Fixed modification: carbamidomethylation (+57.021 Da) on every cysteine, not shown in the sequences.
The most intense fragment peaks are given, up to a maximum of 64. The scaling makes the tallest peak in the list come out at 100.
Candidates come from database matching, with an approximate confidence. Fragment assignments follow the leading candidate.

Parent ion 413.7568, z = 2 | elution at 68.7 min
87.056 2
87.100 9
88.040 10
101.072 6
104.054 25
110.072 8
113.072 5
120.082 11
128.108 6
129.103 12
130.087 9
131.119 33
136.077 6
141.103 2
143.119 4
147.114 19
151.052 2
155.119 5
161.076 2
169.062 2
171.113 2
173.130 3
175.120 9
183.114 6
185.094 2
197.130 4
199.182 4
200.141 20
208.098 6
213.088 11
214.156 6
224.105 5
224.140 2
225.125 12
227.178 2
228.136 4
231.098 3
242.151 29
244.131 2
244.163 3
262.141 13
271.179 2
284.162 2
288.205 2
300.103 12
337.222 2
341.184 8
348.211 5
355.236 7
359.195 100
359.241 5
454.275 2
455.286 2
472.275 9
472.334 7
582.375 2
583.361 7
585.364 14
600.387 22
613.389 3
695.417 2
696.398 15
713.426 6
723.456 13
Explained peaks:
mz,ion
88.040,immonium D
101.072,immonium Q
129.103,y1-H2O
130.087,y1-NH3
147.114,y1
185.094,internal-PD-CO
199.182,internal-LL-CO
213.088,internal-PD
214.156,a2
224.140,b2-H2O
225.125,b2-NH3
227.178,internal-LL
242.151,b2
244.131,y2-H2O
262.141,y2
337.222,b3-H2O
341.184,y3-H2O
348.211,y6-H2O^2
355.236,b3
359.195,y3
472.275,y4
585.364,y5
695.417,y6-H2O
696.398,y6-NH3
713.426,y6
Rank 1: LQLLPDK
Certainty: firm, 99%
Modifications: none; Chemical formula: C38H67N9O11; Precursor mass error: +3.7 ppm; Matched intensity: 54%; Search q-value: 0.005; From protein: C2 domain-containing protein (A0A8R2AJP2); Residues: 207-213; Order not fixed by the main ion series: none

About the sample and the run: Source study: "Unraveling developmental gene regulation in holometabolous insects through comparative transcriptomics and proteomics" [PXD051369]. Organism(s): Bombyx mori. Sample conditions: material: whole animal; time: egg, freshly laid (white); stage: egg. The peptides result from digestion with trypsin. Setup: Orbitrap Exploris 480, HCD.